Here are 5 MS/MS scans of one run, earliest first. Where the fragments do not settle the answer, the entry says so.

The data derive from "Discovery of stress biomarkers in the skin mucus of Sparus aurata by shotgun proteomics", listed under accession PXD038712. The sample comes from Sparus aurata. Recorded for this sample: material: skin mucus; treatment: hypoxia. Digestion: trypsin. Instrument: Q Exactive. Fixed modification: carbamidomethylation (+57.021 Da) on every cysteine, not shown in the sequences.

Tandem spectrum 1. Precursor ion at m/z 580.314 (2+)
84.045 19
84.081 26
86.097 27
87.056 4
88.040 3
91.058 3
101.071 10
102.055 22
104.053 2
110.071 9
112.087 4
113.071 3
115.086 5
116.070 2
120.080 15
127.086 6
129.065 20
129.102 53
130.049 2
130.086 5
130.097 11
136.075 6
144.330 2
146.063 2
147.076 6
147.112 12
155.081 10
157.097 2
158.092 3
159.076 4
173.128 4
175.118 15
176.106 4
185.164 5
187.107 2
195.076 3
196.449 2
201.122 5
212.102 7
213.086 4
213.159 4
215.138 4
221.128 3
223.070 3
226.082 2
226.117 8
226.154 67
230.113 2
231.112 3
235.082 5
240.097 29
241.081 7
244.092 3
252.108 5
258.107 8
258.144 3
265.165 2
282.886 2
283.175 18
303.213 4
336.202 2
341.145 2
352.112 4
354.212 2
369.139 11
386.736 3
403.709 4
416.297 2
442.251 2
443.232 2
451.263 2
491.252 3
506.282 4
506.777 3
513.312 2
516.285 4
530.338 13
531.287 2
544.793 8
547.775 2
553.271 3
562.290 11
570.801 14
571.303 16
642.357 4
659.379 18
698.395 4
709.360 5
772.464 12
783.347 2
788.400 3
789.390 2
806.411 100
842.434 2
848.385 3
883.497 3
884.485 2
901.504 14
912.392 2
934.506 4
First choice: AGPKPFASSAAR
Confidence in the match: 0.99
Alternatives: nothing close
Monoisotopic mass: 1158.6146 Da | Order not shown by the fragments: S8-A11
What each peak is:
imm K-NH3: 84.081
a2: 101.071
imm R-NH3: 112.087
imm F: 120.080
b2: 129.065
y1-NH3: 158.092
y1: 175.118
internal-SAA-H2O: 212.102
b3: 226.117
internal-SAA: 230.113
internal-GPK: 283.175
b4-H2O: 336.202
b4: 354.212
y8++: 403.709
b5: 451.263
y5: 491.252
y10++: 516.285
y11++: 544.793
y6: 562.290
prec-H2O++: 571.303
y7: 709.360
y8-H2O: 788.400
y8-NH3: 789.390
y8: 806.411
y9: 934.506
Probably co-isolated: EQELENLRK [z=2] - y1 147.112, b2 258.107, y2 303.213, y3 416.297, y4 530.338, y5 659.379, y6 772.464, y7 901.504

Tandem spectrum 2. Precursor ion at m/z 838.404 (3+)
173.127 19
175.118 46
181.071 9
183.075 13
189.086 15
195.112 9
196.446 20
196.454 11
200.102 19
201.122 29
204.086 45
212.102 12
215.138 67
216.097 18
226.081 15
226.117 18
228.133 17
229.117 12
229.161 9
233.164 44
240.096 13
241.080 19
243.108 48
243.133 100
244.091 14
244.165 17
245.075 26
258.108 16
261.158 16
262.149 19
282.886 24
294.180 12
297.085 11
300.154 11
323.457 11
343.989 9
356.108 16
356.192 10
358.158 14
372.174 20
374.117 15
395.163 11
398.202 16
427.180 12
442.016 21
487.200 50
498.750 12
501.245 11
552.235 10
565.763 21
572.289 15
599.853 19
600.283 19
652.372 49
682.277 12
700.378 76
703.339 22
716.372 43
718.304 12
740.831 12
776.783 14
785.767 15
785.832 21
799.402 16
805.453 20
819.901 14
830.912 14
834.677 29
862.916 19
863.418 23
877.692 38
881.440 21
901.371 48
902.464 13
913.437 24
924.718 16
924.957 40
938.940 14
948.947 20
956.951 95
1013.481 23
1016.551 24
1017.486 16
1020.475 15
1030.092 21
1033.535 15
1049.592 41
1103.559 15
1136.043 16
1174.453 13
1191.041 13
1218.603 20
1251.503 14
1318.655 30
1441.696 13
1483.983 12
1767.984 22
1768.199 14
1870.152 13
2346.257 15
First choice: LEEDISTSM(+15.99)TNSTATSKPPVTMR via the M+1 peak
Confidence in the match: 0.85
Alternatives: nothing close
Monoisotopic mass: 2511.1833 Da | Order not shown by the fragments: L1-E2, S8-A14, T15-K17, P18-M22
What each peak is:
y1: 175.118
a2: 215.138
b2: 243.133
internal-PPV: 294.180
internal-EED-H2O: 356.108
internal-EDI: 358.158
b3: 372.174
internal-EED: 374.117
b4: 487.200
a5: 572.289
b5: 600.283
y6: 700.378
y16-CH4SO++: 830.912
y16++: 862.916
y16++ iso1: 863.418
y17-CH4SO++: 881.440
y17++: 913.437
y18-CH4SO++: 924.957
y18++: 956.951
y9: 1016.551
y22-H2O++: 1191.041

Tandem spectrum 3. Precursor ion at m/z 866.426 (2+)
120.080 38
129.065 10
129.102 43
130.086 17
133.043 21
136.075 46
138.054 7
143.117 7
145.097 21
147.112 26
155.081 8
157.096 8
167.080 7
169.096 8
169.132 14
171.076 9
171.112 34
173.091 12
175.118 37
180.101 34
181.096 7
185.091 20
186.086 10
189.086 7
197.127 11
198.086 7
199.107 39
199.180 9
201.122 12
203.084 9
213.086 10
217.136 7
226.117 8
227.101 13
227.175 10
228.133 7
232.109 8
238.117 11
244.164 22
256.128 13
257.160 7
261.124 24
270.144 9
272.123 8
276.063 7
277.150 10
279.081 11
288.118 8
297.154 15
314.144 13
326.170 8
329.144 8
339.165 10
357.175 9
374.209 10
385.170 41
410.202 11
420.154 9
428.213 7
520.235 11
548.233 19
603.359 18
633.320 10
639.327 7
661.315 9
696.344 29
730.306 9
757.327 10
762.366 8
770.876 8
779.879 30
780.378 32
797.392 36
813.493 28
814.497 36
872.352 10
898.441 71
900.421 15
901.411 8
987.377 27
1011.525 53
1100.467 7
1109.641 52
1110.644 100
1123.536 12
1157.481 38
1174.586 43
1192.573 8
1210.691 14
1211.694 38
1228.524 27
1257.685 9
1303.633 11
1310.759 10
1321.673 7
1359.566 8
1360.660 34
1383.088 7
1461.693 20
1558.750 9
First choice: TAPTGEYLTTGSFMVR via the M+1 peak
Confidence in the match: 0.99
Alternatives: nothing close
Monoisotopic mass: 1729.8345 Da | Order not shown by the fragments: T1-A2, S12-V15
What each peak is:
imm F: 120.080
imm Y: 136.075
a2: 145.097
b2-H2O: 155.081
b2: 173.091
y1: 175.118
internal-PTG-H2O: 238.117
internal-PTG: 256.128
y2-NH3: 257.160
b3: 270.144
internal-TGE: 288.118
internal-PTGE: 385.170
b5-H2O: 410.202
b5: 428.213
internal-PTGEY: 548.233
y5: 639.327
internal-PTGEYL: 661.315
y6: 696.344
y14-H2O++: 770.876
y14++: 779.879
y14++ iso1: 780.378
y7: 797.392
y8: 898.441
y9: 1011.525
y10: 1174.586
y11: 1303.633
y12: 1360.660
y13: 1461.693
y14: 1558.750

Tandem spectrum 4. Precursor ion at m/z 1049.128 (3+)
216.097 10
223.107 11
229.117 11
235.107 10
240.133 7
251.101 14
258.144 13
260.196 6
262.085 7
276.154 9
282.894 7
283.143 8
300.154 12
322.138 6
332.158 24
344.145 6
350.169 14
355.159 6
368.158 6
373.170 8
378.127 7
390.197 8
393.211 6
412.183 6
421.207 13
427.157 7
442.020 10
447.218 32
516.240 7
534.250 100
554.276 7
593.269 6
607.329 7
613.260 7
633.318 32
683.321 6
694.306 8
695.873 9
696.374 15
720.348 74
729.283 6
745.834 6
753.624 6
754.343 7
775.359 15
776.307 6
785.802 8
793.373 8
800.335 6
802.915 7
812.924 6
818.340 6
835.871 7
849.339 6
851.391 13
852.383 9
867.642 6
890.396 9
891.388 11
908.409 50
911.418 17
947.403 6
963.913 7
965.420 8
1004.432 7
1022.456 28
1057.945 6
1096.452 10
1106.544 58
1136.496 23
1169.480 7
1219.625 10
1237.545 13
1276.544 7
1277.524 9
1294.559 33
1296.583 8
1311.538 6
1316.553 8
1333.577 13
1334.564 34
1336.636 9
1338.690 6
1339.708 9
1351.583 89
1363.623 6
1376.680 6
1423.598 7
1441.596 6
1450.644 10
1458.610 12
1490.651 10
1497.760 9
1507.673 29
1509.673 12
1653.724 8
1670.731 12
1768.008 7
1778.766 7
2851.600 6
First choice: VSYASDGLDGM(+15.99)AGSFYGVGGTNNGMSVSGNEK via the M+1 peak
Confidence in the match: 0.99
Alternatives: nothing close
Monoisotopic mass: 3143.3448 Da | Order not shown by the fragments: V1-Y3, S5-L8, D9-G10, M11-F15, N23-G24, E31-K32
What each peak is:
internal-TN: 216.097
internal-SY-CO: 223.107
internal-LD: 229.117
internal-YA: 235.107
internal-SY: 251.101
y2-H2O: 258.144
y2: 276.154
internal-SYA: 322.138
b3-H2O: 332.158
b3: 350.169
internal-FYG: 368.158
y3-NH3: 373.170
y3: 390.197
a4: 393.211
b4: 421.207
y4: 447.218
y5-H2O: 516.240
y5: 534.250
y6: 633.318
y7: 720.348
y16-NH3++: 745.834
y16++: 754.343
b8-H2O: 775.359
b8: 793.373
y17++: 835.871
y8: 851.391
y9-NH3: 891.388
b10-H2O: 947.403
b10: 965.420
y10: 1022.456
y11: 1136.496
y12: 1237.545
y13-H2O: 1276.544
y13: 1294.559
y14-H2O: 1333.577
y14-NH3: 1334.564
y14: 1351.583
y15: 1450.644
y16-NH3: 1490.651
y16: 1507.673
y17-NH3: 1653.724
y17: 1670.731

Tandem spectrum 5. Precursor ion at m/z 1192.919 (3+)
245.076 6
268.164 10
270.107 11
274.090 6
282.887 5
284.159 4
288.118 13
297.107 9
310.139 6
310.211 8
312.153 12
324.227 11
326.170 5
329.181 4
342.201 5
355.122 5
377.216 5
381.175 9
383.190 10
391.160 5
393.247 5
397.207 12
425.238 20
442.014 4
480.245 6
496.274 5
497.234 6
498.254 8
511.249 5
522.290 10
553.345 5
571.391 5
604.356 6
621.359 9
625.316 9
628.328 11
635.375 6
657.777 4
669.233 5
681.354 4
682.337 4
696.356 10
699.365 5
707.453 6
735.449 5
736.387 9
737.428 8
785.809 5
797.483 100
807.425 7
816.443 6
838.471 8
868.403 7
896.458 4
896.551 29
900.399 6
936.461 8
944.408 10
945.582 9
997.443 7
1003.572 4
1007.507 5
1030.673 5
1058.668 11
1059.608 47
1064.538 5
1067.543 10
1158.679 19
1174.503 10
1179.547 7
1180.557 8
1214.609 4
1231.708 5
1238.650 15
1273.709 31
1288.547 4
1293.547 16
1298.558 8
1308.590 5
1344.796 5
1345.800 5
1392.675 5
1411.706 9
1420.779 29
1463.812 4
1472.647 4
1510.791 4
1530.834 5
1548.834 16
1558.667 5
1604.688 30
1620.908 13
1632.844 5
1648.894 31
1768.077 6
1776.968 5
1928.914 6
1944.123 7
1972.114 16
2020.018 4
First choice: ETPAVENN(+0.98)GFNPTWNENLQFDVYVPELALVR
Confidence in the match: 0.55
Alternatives: ETPAVENNGFN(+0.98)PTWNENLQFDVYVPELALVR [0.10]; ETPAVEN(+0.98)NGFNPTWNENLQFDVYVPELALVR [0.10]; ETPAVENNGFNPTWNENLQFDVYVPELALVR via the M+1 peak [0.10]
What each peak is under the best match:
internal-PAV: 268.164
b3-H2O: 310.139
internal-VPE: 326.170
y6-NH3++: 342.201
b4-H2O: 381.175
internal-QFD: 391.160
internal-PAVE: 397.207
b5-H2O: 480.245
b5: 498.254
internal-PAVEN: 511.249
y5: 571.391
y7: 797.483
y8: 896.551
y9: 1059.608
y10: 1158.679
b11: 1174.503
y11: 1273.709
y12: 1420.779
y13-H2O: 1530.834
y13: 1548.834
b14: 1558.667